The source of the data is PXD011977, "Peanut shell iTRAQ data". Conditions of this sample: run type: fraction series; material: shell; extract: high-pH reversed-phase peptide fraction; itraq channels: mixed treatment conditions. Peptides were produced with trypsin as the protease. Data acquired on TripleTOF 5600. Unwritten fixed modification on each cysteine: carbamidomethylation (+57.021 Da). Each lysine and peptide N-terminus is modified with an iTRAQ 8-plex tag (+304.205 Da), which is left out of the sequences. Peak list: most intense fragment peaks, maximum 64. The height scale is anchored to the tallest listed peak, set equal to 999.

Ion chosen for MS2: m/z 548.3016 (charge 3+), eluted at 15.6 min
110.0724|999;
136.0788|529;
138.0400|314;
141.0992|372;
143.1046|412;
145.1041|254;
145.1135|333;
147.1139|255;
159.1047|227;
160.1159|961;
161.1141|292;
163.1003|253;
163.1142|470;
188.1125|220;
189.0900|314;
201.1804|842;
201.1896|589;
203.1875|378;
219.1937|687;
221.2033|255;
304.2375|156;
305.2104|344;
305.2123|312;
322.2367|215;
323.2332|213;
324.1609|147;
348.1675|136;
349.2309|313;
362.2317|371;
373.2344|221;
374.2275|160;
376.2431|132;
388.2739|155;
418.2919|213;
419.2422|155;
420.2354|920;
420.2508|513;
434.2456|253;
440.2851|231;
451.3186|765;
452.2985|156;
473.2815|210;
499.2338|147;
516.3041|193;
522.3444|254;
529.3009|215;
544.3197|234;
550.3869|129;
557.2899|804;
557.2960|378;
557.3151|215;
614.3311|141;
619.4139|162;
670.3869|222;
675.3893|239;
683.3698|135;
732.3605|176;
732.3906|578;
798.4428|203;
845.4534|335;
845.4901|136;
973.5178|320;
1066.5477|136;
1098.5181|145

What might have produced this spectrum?
- DHIQIGMAANLR, probability 0.99

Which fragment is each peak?
imm. H at 110.0724, cleaved tag at 305.2123, b1+ at 420.2354, y4+ at 473.2815, a2+ at 529.3009, y5+ at 544.3197, b2+ at 557.2960, b3+ at 670.3869, y7+ at 732.3906, b4+ at 798.4428, y8+ at 845.4534, y9+ at 973.5178

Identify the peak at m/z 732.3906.
That peak, m/z 732.3906, is y7+: the last 7 residues (GMAANLR), charge 1+.